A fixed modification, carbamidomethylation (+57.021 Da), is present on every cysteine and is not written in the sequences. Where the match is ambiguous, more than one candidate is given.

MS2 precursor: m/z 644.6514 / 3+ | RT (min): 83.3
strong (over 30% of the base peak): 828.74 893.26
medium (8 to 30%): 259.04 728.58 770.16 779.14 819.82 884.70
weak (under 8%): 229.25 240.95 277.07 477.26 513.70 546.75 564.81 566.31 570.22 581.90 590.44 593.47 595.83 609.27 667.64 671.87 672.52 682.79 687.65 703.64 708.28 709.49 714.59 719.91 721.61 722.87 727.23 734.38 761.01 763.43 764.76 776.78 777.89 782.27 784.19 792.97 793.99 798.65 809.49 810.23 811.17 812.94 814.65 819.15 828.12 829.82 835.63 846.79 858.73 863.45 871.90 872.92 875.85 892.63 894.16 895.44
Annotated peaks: 259.04 is y2-H2O; 277.07 is y2; 477.26 is y4; 671.87 is b12(2+); 708.28 is b6; 728.58 is b13(2+); 770.16 is b14-H2O(2+); 779.14 is b14(2+); 819.82 is b15-H2O(2+) or b15-NH3(2+); 828.74 is b15(2+); 893.26 is b16(2+)
Sequence: AFKVFDKDGNGYITVEE, 99%
Error: +0.6 ppm; Matched intensity: 65%; Cleavages seen: 6 of 16; Protein's organism: Schizosaccharomyces pombe; Measured neutral mass: 1930.932 Da; Order not shown by the fragments: A1-D6, K7-Y12

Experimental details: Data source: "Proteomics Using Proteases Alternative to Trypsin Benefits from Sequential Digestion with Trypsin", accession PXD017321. Species: Schizosaccharomyces pombe OY26. The sample: strain: oy26; material: whole cell lysate; extract: in-gel digest with GluC. Enzyme used for proteolysis: Glu-C. How were the spectra acquired? On LTQ Orbitrap Elite, using CID. Expect fragment mass errors of up to 0.5 m/z.